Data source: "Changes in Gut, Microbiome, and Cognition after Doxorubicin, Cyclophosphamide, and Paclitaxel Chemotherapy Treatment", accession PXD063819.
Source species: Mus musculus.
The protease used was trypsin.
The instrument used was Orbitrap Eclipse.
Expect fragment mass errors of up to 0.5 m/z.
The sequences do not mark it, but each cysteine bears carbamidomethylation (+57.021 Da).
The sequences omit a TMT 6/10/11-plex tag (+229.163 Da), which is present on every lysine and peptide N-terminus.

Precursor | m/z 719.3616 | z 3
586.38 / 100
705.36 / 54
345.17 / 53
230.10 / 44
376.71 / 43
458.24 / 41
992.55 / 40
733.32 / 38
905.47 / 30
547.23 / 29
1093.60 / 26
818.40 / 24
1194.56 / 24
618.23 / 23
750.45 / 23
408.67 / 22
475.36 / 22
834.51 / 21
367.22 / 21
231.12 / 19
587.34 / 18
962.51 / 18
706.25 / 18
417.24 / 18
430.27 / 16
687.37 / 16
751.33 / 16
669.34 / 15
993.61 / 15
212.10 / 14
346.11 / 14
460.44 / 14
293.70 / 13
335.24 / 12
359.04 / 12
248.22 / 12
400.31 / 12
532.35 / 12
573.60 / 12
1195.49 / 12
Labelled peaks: 547.23 is y_5, 618.23 is y_6, 705.36 is y_7, 818.40 is y_8, 905.47 is y_9, 992.55 is y_10, 1093.60 is y_11, 1194.56 is y_12, 345.17 is b_1, 458.24 is b_2, 586.38 is b_3, 293.70 is b_3++, 733.32 is b_4, 367.22 is b_4++, 834.51 is b_5, 962.51 is b_6, 532.35 is b_7++, 687.37 is y_7-H2O, 430.27 is a_2, 587.34 is b_3 13C, 706.25 is y_7 13C, 993.61 is y_10 13C, 1195.49 is y_12 13C
Likeliest peptide: DIQM[+15.9949]TQTTSSLSASLGDR, probability 0.99
Mods: oxidation on M4
Formula: C84[13C]4H151N24[15N]O35S
Monoisotopic mass: 2155.0630 Da
Bonds covered: 13 of 17
Neutral mass: 2155.063 Da